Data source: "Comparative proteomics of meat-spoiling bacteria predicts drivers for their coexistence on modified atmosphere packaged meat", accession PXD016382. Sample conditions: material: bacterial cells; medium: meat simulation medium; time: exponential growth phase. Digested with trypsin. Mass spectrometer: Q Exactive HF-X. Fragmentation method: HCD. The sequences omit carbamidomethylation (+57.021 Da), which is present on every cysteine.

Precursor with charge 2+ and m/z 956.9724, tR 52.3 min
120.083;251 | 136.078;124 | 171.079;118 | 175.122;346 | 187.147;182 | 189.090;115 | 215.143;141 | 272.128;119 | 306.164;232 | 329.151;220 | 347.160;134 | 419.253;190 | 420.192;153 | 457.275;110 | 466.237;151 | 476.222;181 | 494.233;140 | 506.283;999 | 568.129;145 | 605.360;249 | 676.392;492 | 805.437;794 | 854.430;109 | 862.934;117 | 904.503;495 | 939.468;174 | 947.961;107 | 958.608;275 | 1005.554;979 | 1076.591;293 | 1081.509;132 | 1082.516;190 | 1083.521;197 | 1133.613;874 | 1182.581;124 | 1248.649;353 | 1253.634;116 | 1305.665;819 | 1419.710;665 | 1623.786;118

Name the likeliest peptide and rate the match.
TSTGFNGDGATVEAVSLMR 99%

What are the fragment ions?
y(4) (506.283), y(9) (1005.554), y(11) (1133.613), y(13) (1305.665), y(7) (805.437), y(14) (1419.710), y(8) (904.503), y(6) (676.392), y(12) (1248.649), y(1) (175.122), y(10) (1076.591), imm. F (120.083), y(2) (306.164), b(4)-H2O (329.151), y(3) (419.253), b(5)-H2O (476.222), int. TGFN (420.192), a(5) (466.237), b(5) (494.233), b(4) (347.160), b(3)-H2O (272.128), b(2)-H2O (171.079), y(17)^2+ (862.934), b(2) (189.090), precursor-H2O^2+ (947.961)

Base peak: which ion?
m/z 506.283: y(4), the last 4 residues (SLMR), charge 1+.

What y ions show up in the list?
y1, y2, y3, y4, y6, y7, y8, y9, y10, y11, y12, y13, y14 and y17.

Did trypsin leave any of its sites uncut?
There are none.

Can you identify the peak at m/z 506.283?
At m/z 506.283 the ion is y(4), which denotes the last 4 residues (SLMR), charge 1+.